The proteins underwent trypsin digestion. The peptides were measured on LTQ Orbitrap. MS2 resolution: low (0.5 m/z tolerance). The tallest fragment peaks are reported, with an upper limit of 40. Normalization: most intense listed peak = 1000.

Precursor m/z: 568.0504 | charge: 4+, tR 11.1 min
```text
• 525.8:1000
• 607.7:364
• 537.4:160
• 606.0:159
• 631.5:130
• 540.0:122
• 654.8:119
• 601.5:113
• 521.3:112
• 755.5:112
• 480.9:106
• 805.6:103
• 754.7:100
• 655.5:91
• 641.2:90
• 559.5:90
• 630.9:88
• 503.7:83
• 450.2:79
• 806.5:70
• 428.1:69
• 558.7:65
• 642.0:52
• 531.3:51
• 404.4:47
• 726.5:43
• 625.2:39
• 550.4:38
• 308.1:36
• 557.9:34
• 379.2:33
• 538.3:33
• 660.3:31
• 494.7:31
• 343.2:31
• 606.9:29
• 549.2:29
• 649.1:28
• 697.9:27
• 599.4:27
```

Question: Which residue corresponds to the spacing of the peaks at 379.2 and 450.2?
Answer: The two peaks differ by 71.0; this matches alanine (A), residue mass 71.0.

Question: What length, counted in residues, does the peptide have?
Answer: Residues: 23.

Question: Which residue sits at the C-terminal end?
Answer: The residue is arginine (R).

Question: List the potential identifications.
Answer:
1. IGHAAPLTGGIAHLGKDNENGAR: confident, 99%

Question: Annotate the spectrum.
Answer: 607.7 (y18^3+), 606.0 (y11^2+), 521.3 (b12-H2O^2+), 480.9 (y9^2+), 805.6 (y16^2+ or b17^2+), 754.7 (y15^2+), 641.2 (y12^2+), 503.7 (y15^3+), 450.2 (b5), 726.5 (y14^2+), 308.1 (b3), 379.2 (b4), 697.9 (y13^2+)

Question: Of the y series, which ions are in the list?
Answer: y9, y11, y12, y13, y14, y15 and y18.

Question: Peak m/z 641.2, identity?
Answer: Ion: y12^2+. m/z: 641.2. Corresponds to the last 12 residues (AHLGKDNENGAR), charge 2+.

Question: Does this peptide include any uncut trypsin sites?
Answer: Cleavage did not occur after K16; the total is 1.